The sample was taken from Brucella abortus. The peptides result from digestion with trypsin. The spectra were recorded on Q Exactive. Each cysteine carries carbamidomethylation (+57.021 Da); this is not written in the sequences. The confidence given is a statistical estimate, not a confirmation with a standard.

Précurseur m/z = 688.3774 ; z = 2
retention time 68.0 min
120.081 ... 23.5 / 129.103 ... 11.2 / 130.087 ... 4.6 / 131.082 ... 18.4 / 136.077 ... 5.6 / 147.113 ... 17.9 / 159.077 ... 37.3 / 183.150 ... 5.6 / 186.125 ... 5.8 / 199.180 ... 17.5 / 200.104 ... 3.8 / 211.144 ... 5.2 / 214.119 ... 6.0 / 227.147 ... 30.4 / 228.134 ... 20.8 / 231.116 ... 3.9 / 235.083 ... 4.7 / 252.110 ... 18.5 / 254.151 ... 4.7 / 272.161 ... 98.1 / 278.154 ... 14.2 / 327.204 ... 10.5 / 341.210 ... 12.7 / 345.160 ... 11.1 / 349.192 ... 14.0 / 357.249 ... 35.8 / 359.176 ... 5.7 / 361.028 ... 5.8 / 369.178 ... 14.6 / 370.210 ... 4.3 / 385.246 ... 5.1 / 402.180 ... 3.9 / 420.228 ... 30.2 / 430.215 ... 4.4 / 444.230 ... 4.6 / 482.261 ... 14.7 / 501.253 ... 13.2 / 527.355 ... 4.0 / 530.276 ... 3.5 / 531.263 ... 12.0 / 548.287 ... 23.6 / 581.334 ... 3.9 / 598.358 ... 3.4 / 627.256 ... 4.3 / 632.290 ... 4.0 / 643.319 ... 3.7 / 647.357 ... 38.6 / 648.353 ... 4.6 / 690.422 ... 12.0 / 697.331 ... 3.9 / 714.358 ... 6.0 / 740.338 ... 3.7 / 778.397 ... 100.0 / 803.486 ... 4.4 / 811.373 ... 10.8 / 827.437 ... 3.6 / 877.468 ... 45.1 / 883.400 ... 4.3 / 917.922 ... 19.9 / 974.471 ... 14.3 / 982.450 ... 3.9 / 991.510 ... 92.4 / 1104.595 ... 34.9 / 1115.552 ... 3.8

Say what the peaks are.
y1-H2O: 129.103
y1-NH3: 130.087
a2: 131.082
y1: 147.113
b2: 159.077
internal NV-CO: 186.125
internal QA: 200.104
internal NV: 214.119
internal LN: 228.134
internal VM: 231.116
b3-H2O: 254.151
b3: 272.161
y2: 278.154
internal LNV: 327.204
internal NVM: 345.160
y3: 349.192
internal MVQ: 359.176
internal VQAA: 370.210
b4: 385.246
internal QAAM: 402.180
y4: 420.228
internal MVQA: 430.215
internal NVMV: 444.230
b5-NH3: 482.261
y5-NH3: 531.263
y5: 548.287
b6-NH3: 581.334
b6: 598.358
y6: 647.357
y7: 778.397
y8: 877.468
y9: 991.510
y10: 1104.595

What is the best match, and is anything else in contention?
SALLNVMVQAAMK
Assignment confidence: 0.99
Further peaks fit a co-eluting peptide: NHPDYLAANNFLYGLPLK/3 at m/z 687.36, with b2 252.110, y3 357.249, y5 527.355, b5 627.256, y6 690.422, b6 740.338, b7 811.373